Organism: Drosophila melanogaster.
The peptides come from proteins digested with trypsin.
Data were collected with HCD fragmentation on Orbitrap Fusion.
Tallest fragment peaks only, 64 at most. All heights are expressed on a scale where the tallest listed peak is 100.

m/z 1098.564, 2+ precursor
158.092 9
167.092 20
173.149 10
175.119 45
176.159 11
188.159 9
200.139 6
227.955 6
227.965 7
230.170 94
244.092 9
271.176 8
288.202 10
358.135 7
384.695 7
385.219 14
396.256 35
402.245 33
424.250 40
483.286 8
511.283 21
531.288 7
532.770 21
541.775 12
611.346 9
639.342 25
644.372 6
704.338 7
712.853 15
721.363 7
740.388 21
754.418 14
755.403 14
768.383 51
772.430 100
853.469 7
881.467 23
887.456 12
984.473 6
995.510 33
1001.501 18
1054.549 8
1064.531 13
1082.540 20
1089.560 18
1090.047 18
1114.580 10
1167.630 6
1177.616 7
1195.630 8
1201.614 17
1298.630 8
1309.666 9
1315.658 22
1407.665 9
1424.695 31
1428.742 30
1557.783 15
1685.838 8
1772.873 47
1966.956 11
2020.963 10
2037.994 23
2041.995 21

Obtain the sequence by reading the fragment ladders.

Precursor m/z 1098.564, charge 2+, neutral mass 2195.113 Da.

Start at 19.018 (water plus a proton) and follow the y series from the C-terminus:
y1 175.119: +156.101 = R
y2 288.202: +113.083 = L/I
y3 402.245: +114.043 = N
y4 531.288: +129.043 = E
y5 644.372: +113.084 = L/I
y6 772.430: +128.058 = Q
y7 887.456: +115.026 = D
y8 1001.501: +114.045 = N
y9 1114.580: +113.079 = L/I
y10 1201.614: +87.034 = S
y11 1315.658: +114.044 = N
y12 1428.742: +113.084 = L/I
y13 1557.783: +129.041 = E
y14 1685.838: +128.055 = Q
y15 1772.873: +87.035 = S
MH+ - last y ion: 423.25 = H(+57.02) with the terminal +229.16

From a start of one proton (1.007), the b ions read from the N-terminal end:
b1 424.250: +423.243 = H(+57.02) with the terminal +229.16
b2 511.283: +87.033 = S
b3 639.342: +128.059 = Q
b4 768.383: +129.041 = E
b5 881.467: +113.084 = L/I
b6 995.510: +114.043 = N
b7 1082.540: +87.030 = S
b8 1195.630: +113.090 = L/I
b9 1309.666: +114.036 = N
b10 1424.695: +115.029 = D

Spectrum assigned to [TMT6plex]-H[Carbamidomethyl]SQELNSINDQLENLR (calc. 2195.113 Da). These steps cannot tell L from I.

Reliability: fairly high, 90%
Ions assigned:
y6	772.430
intact tag	230.170
b4	768.383
y15	1772.873
y1	175.119
b1	424.250
a1	396.256
y3	402.245
b6	995.510
b10	1424.695
y12	1428.742
b3	639.342
b5	881.467
y11	1315.658
b2	511.283
a4	740.388
b7	1082.540
parent-H2O++	1089.560
y8	1001.501
parent-NH3++	1090.047
y10	1201.614
b10++	712.853
y13	1557.783
y6-H2O	754.418
y6-NH3	755.403
y3-NH3	385.219
b7-H2O	1064.531
y7	887.456
y9	1114.580
y2	288.202
y1-NH3	158.092
a3	611.346
b10-NH3	1407.665
b9	1309.666
int DQ	244.092
b8	1195.630
y14	1685.838
y2-NH3	271.176
a2	483.286
a7	1054.549
y11-NH3	1298.630
y4	531.288
b10-NH3++	704.338
a5	853.469
int NDQ	358.135
b8-H2O	1177.616
y8-NH3	984.473
a8	1167.630
y5	644.372